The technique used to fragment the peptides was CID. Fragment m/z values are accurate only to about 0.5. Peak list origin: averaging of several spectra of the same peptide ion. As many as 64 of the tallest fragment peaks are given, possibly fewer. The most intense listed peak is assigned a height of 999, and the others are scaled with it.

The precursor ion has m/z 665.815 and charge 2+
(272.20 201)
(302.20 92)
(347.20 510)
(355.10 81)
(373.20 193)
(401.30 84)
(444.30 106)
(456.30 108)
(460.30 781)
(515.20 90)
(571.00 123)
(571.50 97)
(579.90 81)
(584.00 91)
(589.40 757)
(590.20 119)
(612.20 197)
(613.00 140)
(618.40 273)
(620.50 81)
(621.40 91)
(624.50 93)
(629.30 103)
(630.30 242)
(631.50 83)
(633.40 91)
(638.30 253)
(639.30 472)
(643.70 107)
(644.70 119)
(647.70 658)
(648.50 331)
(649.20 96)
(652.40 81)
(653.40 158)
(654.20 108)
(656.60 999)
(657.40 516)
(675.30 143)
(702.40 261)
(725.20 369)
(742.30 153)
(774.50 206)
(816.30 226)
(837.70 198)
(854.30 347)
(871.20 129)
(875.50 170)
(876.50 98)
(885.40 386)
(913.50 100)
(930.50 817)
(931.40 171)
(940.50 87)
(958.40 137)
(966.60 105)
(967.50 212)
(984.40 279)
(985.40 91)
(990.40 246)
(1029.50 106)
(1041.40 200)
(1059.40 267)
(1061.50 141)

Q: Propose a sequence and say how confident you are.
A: GDEVNNLEIGDR - near certain, 99%

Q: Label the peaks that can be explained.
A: 272.20: y2-H2O, 302.20: b3, 347.20: y3, 373.20: a4, 401.30: b4, 460.30: y4, 515.20: b5, 579.90: y10^2, 589.40: y5, 612.20: b6-NH3, 629.30: b6, 656.60: parent-H2O^2, 702.40: y6, 742.30: b7, 816.30: y7, 913.50: y8-NH3, 930.50: y8, 931.40: y8 13C, 967.50: b9-NH3, 984.40: b9, 985.40: b9 13C, 1029.50: y9, 1041.40: b10

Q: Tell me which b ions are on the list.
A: b3, b4, b5, b6, b7, b9 and b10.

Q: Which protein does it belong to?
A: Zinc-type alcohol dehydrogenase-like protein C1198.01 (SPBC1198.01, Q9P6I8), residues 107 to 118.

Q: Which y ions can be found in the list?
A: y3, y4, y5, y6, y7, y8, y9 and y10.